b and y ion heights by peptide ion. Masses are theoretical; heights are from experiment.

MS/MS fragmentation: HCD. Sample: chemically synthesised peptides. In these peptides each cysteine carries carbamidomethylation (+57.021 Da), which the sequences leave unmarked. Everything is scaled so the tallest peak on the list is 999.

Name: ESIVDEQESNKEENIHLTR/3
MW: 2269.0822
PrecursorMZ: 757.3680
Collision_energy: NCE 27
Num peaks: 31
175.119 30 y(1)
217.082 130 b(2)
263.658 40 y(4)(2+)
276.167 50 y(2)
320.200 10 y(5)(2+)
330.166 130 b(3)
377.222 20 y(6)(2+)
389.251 80 y(3)
429.234 30 b(4)
441.743 20 y(7)(2+)
506.265 10 y(8)(2+)
526.310 140 y(4)
544.261 10 b(5)
570.312 30 y(9)(2+)
627.333 30 y(10)(2+)
639.394 40 y(5)
670.849 100 y(11)(2+)
735.371 140 y(12)(2+)
753.437 70 y(6)
799.400 150 y(13)(2+)
863.921 240 y(14)(2+)
882.479 60 y(7)
921.435 999 y(15)(2+)
970.969 759 y(16)(2+)
1011.522 70 y(8)
1027.511 160 y(17)(2+)
1071.027 40 y(18)(2+)
1139.617 30 y(9)
1253.660 10 y(10)
1340.692 20 y(11)
1469.734 10 y(12)

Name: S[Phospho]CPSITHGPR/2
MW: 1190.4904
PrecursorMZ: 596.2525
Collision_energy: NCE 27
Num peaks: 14
272.172 30 y(2)
328.036 90 b(2)
329.193 150 y(3)
340.696 10 y(6)(2+)
384.212 20 y(7)(2+)
432.738 999 y(8)(2+)
466.252 100 y(4)
512.753 200 y(9)(2+)
567.300 240 y(5)
680.384 100 y(6)
767.416 270 y(7)
863.312 10 b(7)
864.469 729 y(8)
920.333 10 b(8)

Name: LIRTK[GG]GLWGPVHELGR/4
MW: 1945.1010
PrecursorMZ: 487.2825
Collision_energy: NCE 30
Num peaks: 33
175.119 60 y(1)
227.175 90 b(2)
232.140 70 y(2)
306.167 410 y(5)(2+)
345.224 170 y(3)
350.854 20 y(9)(3+)
363.735 130 b(5)(2+)
383.277 70 b(3)
388.549 20 y(10)(3+)
392.245 60 b(6)(2+)
404.227 470 y(7)(2+)
432.738 969 y(8)(2+)
448.787 110 b(7)(2+)
474.267 410 y(4)
484.324 30 b(4)
488.269 50 y(12)(3+)
521.951 30 y(13)(3+)
525.778 999 y(9)(2+)
541.827 80 b(8)(2+)
570.338 80 b(9)(2+)
573.985 849 y(14)(3+)
582.320 110 y(10)(2+)
610.830 330 y(11)(2+)
611.326 739 y(5)
611.680 989 y(15)(3+)
668.398 20 b(11)(2+)
710.394 110 y(6)
726.462 100 b(5)
783.484 180 b(6)
807.447 210 y(7)
864.469 300 y(8)
896.568 120 b(7)
1050.548 40 y(9)

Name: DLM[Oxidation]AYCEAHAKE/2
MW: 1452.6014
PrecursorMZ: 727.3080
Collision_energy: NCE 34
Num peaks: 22
148.060 50 y(1)
229.118 559 b(2)
276.155 460 y(2)
347.193 310 y(3)
376.154 999 b(3)
422.685 30 y(7)(2+)
447.191 310 b(4)
484.251 509 y(4)
504.216 80 y(8)(2+)
539.735 90 y(9)(2+)
555.289 300 y(5)
610.254 60 b(5)
613.252 230 y(10)(2+)
669.794 30 y(11)(2+)
684.331 180 y(6)
844.362 549 y(7)
970.365 20 b(8)
1007.425 500 y(8)
1078.462 559 y(9)
1107.423 20 b(9)
1178.460 10 b(10)
1225.498 90 y(10)

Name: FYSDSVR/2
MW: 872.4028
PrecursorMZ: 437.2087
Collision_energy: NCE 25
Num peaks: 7
175.119 20 y(1)
311.139 100 b(2)
361.219 90 y(3)
363.674 20 y(6)(2+)
476.246 60 y(4)
563.278 999 y(5)
726.342 250 y(6)

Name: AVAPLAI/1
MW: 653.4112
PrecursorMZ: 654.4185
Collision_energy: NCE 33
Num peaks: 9
171.113 160 b(2)
203.139 130 y(2)
242.150 100 b(3)
316.223 80 y(3)
339.203 140 b(4)
413.276 999 y(4)
452.287 130 b(5)
484.313 240 y(5)
523.324 120 b(6)

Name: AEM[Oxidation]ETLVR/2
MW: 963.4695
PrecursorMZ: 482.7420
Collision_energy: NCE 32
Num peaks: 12
175.119 380 y(1)
201.087 480 b(2)
274.187 250 y(2)
348.122 120 b(3)
382.702 270 y(6)(2+)
387.271 320 y(3)
447.223 40 y(7)(2+)
477.165 20 b(4)
488.319 679 y(4)
617.362 999 y(5)
764.397 779 y(6)
893.440 40 y(7)

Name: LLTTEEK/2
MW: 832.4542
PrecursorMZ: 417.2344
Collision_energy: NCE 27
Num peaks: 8
147.113 80 y(1)
227.175 200 b(2)
276.155 100 y(2)
328.223 20 b(3)
405.198 80 y(3)
506.246 130 y(4)
607.293 999 y(5)
720.377 220 y(6)

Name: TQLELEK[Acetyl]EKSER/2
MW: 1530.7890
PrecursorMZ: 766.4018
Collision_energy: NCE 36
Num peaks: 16
175.119 220 y(1)
230.114 999 b(2)
343.198 190 b(3)
391.194 200 y(3)
409.722 40 y(6)(2+)
472.240 50 b(4)
519.289 250 y(4)
530.785 60 y(8)(2+)
595.307 60 y(9)(2+)
648.331 170 y(5)
651.849 130 y(10)(2+)
818.437 420 y(6)
947.479 579 y(7)
1060.563 659 y(8)
1189.606 589 y(9)
1302.690 679 y(10)

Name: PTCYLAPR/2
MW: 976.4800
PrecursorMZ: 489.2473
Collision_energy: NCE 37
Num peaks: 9
175.119 130 y(1)
199.108 150 b(2)
272.172 220 y(2)
343.209 230 y(3)
359.138 70 b(3)
456.293 420 y(4)
619.356 579 y(5)
779.387 839 y(6)
880.435 999 y(7)

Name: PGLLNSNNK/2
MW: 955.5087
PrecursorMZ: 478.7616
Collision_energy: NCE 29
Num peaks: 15
147.113 210 y(1)
155.081 789 b(2)
261.156 110 y(2)
268.166 699 b(3)
345.182 10 y(6)(2+)
375.199 100 y(3)
381.250 150 b(4)
462.231 250 y(4)
495.293 70 b(5)
576.274 599 y(5)
582.325 20 b(6)
689.358 669 y(6)
802.442 310 y(7)
810.410 50 b(8)
859.463 999 y(8)

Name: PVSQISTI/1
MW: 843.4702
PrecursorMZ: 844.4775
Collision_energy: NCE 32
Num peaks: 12
132.102 10 y(1)
197.128 260 b(2)
233.150 40 y(2)
284.160 300 b(3)
320.182 30 y(3)
412.219 999 b(4)
433.266 20 y(4)
525.303 490 b(5)
561.324 20 y(5)
612.335 140 b(6)
648.356 20 y(6)
713.383 40 b(7)

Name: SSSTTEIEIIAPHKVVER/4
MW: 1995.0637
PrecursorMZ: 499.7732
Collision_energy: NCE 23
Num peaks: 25
175.071 136 b(2)
304.162 12 y(2)
350.214 37 y(9)(3+)
384.230 62 y(6)(2+)
387.908 148 y(10)(3+)
430.922 25 y(11)(3+)
432.756 321 y(7)(2+)
468.275 407 y(8)(2+)
468.617 123 y(12)(3+)
498.931 62 b(14)(3+)
502.298 12 y(4)
524.817 826 y(9)(2+)
545.314 62 y(14)(3+)
581.359 925 y(10)(2+)
593.241 234 b(6)
608.007 210 y(16)(3+)
630.393 25 y(5)
645.880 999 y(11)(2+)
702.422 234 y(12)(2+)
706.325 99 b(7)
766.943 62 y(13)(2+)
767.452 62 y(6)
835.368 148 b(8)
864.505 37 y(7)
948.452 25 b(9)